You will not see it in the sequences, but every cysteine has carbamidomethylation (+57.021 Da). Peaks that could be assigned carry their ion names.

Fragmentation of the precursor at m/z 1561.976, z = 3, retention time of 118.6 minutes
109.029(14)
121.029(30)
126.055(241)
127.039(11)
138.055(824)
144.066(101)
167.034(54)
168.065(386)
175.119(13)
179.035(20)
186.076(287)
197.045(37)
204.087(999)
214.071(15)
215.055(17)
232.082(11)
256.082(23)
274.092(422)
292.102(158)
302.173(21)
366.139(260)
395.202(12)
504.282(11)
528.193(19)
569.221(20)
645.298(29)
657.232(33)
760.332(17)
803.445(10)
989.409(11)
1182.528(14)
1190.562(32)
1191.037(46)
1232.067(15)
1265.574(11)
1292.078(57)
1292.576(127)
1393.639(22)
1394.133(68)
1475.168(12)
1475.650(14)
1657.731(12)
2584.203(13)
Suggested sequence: unknown
Neutral mass: 4682.906 Da

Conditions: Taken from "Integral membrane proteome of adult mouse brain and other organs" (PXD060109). Biological source: Mus musculus. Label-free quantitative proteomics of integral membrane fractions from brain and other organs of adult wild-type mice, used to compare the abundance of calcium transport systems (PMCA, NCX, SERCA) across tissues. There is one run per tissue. Sample details: genotype: wild type; material: forebrain; extract: integral membrane fraction (carbonate-extracted); time: adult. The proteins had been digested by trypsin.